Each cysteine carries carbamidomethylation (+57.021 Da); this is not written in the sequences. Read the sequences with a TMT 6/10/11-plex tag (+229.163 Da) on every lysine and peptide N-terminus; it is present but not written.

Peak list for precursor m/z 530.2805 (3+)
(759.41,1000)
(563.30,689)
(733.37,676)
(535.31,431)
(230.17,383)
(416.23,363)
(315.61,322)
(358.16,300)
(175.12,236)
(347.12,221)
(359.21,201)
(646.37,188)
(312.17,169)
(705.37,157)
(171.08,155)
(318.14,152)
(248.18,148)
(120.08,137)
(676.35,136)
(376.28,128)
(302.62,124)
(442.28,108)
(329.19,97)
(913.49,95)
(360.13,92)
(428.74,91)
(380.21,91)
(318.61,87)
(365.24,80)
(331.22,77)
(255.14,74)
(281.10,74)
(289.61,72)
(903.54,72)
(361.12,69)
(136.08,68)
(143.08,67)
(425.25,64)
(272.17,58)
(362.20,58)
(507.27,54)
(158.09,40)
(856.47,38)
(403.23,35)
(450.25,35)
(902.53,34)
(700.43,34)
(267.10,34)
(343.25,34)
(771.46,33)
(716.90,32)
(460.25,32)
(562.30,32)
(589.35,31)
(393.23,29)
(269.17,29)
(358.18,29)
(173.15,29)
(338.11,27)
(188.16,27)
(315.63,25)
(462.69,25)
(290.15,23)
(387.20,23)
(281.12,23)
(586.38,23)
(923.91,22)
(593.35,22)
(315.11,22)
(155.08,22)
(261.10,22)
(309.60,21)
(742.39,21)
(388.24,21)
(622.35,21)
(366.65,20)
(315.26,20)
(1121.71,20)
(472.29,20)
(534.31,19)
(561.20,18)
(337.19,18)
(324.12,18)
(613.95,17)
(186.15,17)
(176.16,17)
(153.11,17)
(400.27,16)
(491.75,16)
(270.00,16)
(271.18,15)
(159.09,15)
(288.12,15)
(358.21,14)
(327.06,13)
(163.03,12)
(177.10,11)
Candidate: EGFP(+15.99)GPP(+15.99)GFIGPR
Chance of being right: 0.90
PTMs: oxidation on P4 and oxidation on P7; Chemical formula: C71[13C]4H110N17[15N]O20; Monoisotopic mass: 1587.8248 Da; Explained intensity: 66%; Taxon: Homo sapiens; Observed mass: 1587.820 Da
Marked peaks: [(120.08, "immonium F"), (143.08, "int. P(+15.99)G-CO"), (155.08, "int. GP"), (158.09, "y1-NH3"), (171.08, "int. P(+15.99)G"), (175.12, "y1"), (230.17, "cleaved tag"), (255.14, "y2-NH3"), (272.17, "y2"), (312.17, "y3-NH3"), (318.14, "int. GFP(+15.99)"), (329.19, "y3"), (331.22, "a1"), (359.21, "b1"), (380.21, "y7²⁺"), (388.24, "a2"), (416.23, "b2"), (425.25, "y4-NH3"), (428.74, "y8²⁺"), (442.28, "y4"), (535.31, "a3"), (563.30, "b3"), (589.35, "y5"), (646.37, "y6"), (676.35, "b4"), (705.37, "a5"), (733.37, "b5"), (742.39, "y7-NH3"), (759.41, "y7"), (856.47, "y8"), (913.49, "y9")]

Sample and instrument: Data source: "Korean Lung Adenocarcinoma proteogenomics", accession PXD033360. Material from Homo sapiens was analysed. Sample conditions: material: lung tissue; clinical group: never-smoker lung adenocarcinoma without EGFR or ALK alteration; extract: tryptic peptides, high-pH reversed-phase fraction, global proteome; fraction: 15. The sample was digested using trypsin. Mass spectrometer Q Exactive, fragmentation HCD.